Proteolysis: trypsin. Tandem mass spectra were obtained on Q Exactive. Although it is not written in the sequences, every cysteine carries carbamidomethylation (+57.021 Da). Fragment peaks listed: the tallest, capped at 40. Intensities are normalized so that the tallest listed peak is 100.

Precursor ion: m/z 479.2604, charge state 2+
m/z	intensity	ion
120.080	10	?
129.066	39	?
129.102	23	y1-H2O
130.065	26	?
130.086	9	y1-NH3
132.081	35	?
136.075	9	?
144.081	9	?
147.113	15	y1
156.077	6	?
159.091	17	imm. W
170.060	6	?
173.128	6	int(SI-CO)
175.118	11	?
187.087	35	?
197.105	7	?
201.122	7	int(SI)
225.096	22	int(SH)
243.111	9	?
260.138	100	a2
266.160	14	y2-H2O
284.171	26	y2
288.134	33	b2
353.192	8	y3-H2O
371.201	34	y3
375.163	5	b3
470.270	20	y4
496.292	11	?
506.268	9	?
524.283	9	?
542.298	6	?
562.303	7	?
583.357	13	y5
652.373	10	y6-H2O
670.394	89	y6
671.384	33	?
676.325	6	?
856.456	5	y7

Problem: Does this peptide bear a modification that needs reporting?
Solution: No reportable modification.

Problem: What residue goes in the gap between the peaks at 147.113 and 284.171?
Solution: The two peaks differ by 137.058; this matches histidine (H), residue mass 137.059.

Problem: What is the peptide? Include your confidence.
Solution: TWSIVSHK [secure, 99%]

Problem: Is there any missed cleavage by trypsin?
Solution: None present.

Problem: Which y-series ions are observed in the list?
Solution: y1, y2, y3, y4, y5, y6 and y7.

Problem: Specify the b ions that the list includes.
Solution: b2 and b3.

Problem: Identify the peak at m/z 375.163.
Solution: m/z 375.163 is b3: the first 3 residues (TWS), charge 1+.